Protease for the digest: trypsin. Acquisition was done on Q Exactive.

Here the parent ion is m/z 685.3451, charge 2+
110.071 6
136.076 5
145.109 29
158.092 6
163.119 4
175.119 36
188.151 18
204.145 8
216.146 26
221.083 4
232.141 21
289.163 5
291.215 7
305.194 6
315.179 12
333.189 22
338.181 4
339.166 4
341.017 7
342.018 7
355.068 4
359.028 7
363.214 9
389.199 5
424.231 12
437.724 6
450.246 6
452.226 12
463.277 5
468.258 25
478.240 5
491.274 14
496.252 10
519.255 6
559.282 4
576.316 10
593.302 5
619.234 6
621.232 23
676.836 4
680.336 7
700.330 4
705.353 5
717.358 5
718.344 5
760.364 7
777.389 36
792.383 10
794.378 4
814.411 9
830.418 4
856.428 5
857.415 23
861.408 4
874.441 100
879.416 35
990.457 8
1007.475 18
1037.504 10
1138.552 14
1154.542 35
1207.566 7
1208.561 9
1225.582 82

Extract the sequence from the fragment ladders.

Precursor at m/z 685.3451 and 2+, hence neutral mass 1368.676 Da.

y ions, from the C-terminus, starting at water plus a proton (19.018):
y1 175.119: +156.101 = R
y? 705.353: +530.234 = a gap of unknown composition
y? 792.383: +87.030 = S
y? 879.416: +87.033 = S
y? 1007.475: +128.059 = Q
y? 1154.542: +147.067 = F
Going from the last y ion to the whole peptide (MH+): 215.14 = A with the terminal +144.10

Beginning at a proton (1.007), read the b ions from the N-terminus:
b1 216.146: +215.139 = A with the terminal +144.10
b2 363.214: +147.068 = F
b3 491.274: +128.060 = Q
b? 794.378: +303.104 = a gap of unknown composition

The complement of y 705.353 lies 129.04 from b 794.378: E
The complement of y 175.119 lies 401.19 from b 794.378: a gap of unknown composition

From these steps alone: (+144.10)-AFQSSE<gap 401.19>R.

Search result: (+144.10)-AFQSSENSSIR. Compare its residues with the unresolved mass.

The gap of 401.19 is NSSI, calculated 401.191.
Calculated mass 1368.676 Da; observed 1368.676 Da.

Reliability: firm, 99%
Ions assigned:
145.11  whole tag
158.09  y1-17
175.12  y1
188.15  a1
216.15  b1
363.21  b2
463.28  a3
491.27  b3
559.28  y5-17
676.84  parent-17(2+)
705.35  y6
792.38  y7
794.38  b6
861.41  y8-18
879.42  y8
990.46  y9-17
1007.48  y9
1154.54  y10
Probably co-isolated: (+144.10)-STYPPSGPTYR, charge 2, m/z 685.35; its peaks: b2 333.19, y2 338.18, b3 496.25, b4 593.30, y6 680.34, b6 777.39, y8 874.44, y9 1037.50, y10 1138.55